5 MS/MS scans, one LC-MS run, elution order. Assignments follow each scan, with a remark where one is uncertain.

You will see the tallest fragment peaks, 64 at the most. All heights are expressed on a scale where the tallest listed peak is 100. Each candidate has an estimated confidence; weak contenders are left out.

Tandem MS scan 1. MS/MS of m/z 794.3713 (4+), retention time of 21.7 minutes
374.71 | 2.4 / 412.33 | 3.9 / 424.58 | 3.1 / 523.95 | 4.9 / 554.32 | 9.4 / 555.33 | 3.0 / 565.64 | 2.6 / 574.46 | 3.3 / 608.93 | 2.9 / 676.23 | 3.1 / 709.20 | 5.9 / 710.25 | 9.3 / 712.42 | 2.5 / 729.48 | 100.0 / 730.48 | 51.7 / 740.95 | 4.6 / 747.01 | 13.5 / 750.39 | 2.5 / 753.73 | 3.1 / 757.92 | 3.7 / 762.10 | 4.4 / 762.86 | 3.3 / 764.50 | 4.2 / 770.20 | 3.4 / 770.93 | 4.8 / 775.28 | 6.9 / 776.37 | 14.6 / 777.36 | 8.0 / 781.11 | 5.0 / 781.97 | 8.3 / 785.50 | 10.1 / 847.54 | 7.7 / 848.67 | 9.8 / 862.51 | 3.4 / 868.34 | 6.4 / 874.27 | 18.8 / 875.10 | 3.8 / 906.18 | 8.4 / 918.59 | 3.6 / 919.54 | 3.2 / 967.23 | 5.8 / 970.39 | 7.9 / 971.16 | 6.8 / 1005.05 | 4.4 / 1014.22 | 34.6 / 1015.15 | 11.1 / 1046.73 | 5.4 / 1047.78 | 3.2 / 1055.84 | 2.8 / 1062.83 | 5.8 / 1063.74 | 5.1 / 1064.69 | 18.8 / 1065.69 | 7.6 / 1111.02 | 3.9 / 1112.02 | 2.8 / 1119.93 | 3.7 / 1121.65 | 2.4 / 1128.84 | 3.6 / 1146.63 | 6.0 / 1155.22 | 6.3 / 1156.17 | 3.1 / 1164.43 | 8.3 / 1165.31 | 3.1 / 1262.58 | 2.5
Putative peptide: KPEAQPPVAQTSEDSTEEGDKEAEKSEEK with an M+1 precursor
Confidence: 0.90
Lower-ranked matches: none in contention
Neutral mass: 3173.456 Da (M+1 peak)
Assignments:
ion	m/z
b5	554.32
b5 M+1	555.33
y19+++	710.25
y20-H2O+++ or y20-NH3+++	747.01
y21+++	776.37
b22+++	785.50
b8	847.54
y15++	848.67
y24+++	874.27
y16++	906.18
b9	918.59
y17++	970.39
y18++	1014.22
b10	1046.73
b10 M+1	1047.78
y19++	1064.69
y21++	1164.43

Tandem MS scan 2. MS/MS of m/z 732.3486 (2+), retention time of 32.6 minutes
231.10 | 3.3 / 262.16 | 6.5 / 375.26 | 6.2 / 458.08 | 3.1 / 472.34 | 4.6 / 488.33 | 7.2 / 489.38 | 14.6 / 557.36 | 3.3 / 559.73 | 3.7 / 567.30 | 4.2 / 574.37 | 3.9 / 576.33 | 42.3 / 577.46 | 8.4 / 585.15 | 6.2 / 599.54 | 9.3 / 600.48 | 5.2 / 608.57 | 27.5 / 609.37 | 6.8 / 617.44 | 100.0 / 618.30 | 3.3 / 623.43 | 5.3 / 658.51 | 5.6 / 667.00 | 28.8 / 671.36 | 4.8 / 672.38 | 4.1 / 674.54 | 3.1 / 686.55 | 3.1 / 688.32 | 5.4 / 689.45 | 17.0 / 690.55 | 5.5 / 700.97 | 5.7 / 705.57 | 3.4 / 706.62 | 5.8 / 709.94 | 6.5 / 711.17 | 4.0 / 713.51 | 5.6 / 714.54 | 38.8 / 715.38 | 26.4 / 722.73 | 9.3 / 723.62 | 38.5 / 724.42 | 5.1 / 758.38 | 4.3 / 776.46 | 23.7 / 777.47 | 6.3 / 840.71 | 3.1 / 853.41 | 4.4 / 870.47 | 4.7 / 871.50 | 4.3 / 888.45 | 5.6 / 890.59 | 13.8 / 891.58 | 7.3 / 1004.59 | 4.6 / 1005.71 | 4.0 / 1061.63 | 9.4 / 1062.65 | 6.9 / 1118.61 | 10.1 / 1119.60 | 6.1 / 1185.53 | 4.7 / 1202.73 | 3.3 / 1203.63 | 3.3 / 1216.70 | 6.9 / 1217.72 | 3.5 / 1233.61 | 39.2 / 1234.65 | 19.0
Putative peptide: MVN(deam)GGNNSLSNLSR
Confidence: 0.95
Lower-ranked matches: none in contention
Neutral mass: 1462.683 Da
Assignments:
ion	m/z
b2	231.10
y2	262.16
y4-NH3	472.34
y4	489.38
b6-NH3	557.36
b6	574.37
y5	576.33
y5 M+1	577.46
y12-H2O++	608.57
y12++	617.44
y13++	667.00
b7	688.32
y6	689.45
y6 M+1	690.55
prec-H2O++	723.62
y7	776.46
y7 M+1	777.47
b9-H2O	870.47
b9	888.45
y8	890.59
y8 M+1	891.58
y9	1004.59
y10	1061.63
y10 M+1	1062.65
y11	1118.61
y11 M+1	1119.60
b12-NH3	1185.53
b12	1202.73
y12-NH3	1216.70
y12-NH3 M+1	1217.72
y12	1233.61
y12 M+1	1234.65

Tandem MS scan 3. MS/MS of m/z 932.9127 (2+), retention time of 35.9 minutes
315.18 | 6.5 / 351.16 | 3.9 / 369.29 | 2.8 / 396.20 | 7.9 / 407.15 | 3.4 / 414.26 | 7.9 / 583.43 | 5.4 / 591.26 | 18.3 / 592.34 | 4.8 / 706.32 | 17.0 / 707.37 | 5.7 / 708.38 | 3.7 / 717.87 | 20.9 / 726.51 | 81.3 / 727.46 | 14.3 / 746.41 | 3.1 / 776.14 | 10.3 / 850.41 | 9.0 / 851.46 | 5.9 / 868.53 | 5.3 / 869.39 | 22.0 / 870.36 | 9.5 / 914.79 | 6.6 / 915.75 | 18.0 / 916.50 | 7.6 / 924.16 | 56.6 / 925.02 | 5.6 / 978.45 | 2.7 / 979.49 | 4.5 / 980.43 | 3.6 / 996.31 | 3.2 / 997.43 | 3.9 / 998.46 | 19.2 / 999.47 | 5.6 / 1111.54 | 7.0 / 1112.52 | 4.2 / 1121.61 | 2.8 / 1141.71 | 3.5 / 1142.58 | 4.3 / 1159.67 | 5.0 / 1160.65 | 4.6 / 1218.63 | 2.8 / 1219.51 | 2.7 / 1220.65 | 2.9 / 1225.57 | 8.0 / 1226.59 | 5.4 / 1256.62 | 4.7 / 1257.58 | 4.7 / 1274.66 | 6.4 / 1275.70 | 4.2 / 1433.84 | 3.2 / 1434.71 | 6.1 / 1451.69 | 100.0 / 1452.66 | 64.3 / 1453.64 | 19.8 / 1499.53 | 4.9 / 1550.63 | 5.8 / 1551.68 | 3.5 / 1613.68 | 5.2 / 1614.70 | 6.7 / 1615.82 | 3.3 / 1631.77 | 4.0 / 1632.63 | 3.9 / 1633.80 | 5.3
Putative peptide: QGEVPENLEYN(deam)GNADSK
Confidence: 0.99
Lower-ranked matches: none in contention
Neutral mass: 1863.811 Da
Assignments:
ion	m/z
b3	315.18
b4-H2O	396.20
b4	414.26
y6	591.26
y6 M+1	592.34
y7	706.32
y7 M+1	707.37
y13++	726.51
y14++	776.14
b8-NH3	850.41
y8	869.39
y8 M+1	870.36
prec-H2O++	924.16
b9-H2O	978.45
b9-NH3	979.49
y9	998.46
y9 M+1	999.47
y10	1111.54
y10 M+1	1112.52
b10-H2O	1141.71
b10-NH3	1142.58
b10	1159.67
b10 M+1	1160.65
y11	1225.57
y11 M+1	1226.59
b11-H2O	1256.62
b11	1274.66
b11 M+1	1275.70
y13-NH3	1434.71
y13	1451.69
y13 M+1	1452.66
b15-H2O	1613.68
b15-NH3	1614.70
b15-NH3 M+1	1615.82
b15	1631.77
b15 M+1	1632.63

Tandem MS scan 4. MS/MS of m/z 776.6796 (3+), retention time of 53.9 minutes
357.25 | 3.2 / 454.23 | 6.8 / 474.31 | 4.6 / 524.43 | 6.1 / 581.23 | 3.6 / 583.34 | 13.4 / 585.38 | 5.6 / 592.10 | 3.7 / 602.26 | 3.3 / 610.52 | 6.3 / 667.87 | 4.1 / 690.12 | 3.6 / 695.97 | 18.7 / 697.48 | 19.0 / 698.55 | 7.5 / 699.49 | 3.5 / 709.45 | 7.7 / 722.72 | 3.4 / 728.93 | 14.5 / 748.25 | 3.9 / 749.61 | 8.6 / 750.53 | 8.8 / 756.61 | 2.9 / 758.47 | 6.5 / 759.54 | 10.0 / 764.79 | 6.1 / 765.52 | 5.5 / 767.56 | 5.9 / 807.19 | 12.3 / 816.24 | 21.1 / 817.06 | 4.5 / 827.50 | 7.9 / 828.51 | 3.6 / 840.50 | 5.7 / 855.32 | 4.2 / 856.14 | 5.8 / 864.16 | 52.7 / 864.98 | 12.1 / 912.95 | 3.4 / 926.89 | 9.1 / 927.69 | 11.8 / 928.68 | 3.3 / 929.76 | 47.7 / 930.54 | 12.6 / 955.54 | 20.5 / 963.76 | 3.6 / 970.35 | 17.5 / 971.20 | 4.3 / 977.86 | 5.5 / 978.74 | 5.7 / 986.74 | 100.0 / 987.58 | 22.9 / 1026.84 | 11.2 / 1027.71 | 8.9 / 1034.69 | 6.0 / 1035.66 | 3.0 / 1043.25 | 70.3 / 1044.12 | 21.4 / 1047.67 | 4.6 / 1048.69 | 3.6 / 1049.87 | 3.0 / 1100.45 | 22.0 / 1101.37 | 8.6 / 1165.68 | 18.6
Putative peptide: SGVLNMNDYDGN(deam)GYYFNAGKK
Confidence: 0.90
Lower-ranked matches: SGVLNMNDYDGNGYYFN(deam)AGKK - 0.05
Neutral mass: 2327.017 Da
Assignments for the leading candidate:
ion	m/z
b4	357.25
b5-NH3	454.23
b6	602.26
y11++	610.52
y12++	667.87
y18+++	695.97
y19+++	728.93
y13++	749.61
y14++	807.19
y7	827.50
y7 M+1	828.51
y15++	864.16
y16++	929.76
y17++	986.74
y18++	1043.25
y9	1047.67
y9 M+1	1048.69

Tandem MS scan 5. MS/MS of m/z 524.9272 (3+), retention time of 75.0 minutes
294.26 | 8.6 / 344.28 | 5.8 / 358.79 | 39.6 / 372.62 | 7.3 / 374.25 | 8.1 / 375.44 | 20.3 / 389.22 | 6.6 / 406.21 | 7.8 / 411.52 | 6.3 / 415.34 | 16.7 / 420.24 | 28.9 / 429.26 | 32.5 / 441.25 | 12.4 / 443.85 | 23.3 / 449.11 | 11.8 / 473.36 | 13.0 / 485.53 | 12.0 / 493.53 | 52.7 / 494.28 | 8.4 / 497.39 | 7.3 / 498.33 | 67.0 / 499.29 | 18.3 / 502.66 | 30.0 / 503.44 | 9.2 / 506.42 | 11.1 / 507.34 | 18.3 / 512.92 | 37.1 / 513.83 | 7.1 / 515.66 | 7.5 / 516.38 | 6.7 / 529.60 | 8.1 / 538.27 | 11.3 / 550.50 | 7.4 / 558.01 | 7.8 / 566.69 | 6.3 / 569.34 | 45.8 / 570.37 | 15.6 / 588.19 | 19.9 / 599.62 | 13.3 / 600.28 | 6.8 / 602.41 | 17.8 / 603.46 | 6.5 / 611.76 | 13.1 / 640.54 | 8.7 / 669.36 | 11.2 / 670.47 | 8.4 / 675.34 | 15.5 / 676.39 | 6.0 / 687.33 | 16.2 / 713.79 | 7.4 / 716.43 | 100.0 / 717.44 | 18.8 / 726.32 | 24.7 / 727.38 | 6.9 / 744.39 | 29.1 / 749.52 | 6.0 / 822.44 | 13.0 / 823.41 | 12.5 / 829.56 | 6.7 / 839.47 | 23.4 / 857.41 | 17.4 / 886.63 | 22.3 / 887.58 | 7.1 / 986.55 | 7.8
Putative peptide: ESNN(deam)AAVGIFAGFFK
Confidence: 0.50
Lower-ranked matches: ESN(deam)NAAVGIFAGFFK - 0.45
Neutral mass: 1571.760 Da
Assignments for the leading candidate:
ion	m/z
y2	294.26
b7++	344.28
y6++	358.79
b8++	372.62
y7++	415.34
b9-H2O++	420.24
b9++	429.26
y3	441.25
y8++	443.85
y9++	493.53
y4	498.33
y4 M+1	499.29
b11++	538.27
y5	569.34
y5 M+1	570.37
b6	588.19
b13++	640.54
b7-H2O	669.36
b7	687.33
y6	716.43
y6 M+1	717.44
b8-H2O	726.32
b8-H2O M+1	727.38
b8	744.39
y7	829.56
b9-H2O	839.47
b9	857.41
y8	886.63
y8 M+1	887.58
b10-H2O	986.55

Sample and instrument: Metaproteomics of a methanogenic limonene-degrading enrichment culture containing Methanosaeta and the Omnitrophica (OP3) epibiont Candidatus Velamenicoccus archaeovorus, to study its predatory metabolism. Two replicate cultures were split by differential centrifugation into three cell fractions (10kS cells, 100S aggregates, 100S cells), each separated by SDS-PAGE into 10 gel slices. The digesting enzyme was trypsin. Instrument and fragmentation method: LTQ Orbitrap Velos, CID. Fragment tolerance: 0.5 m/z.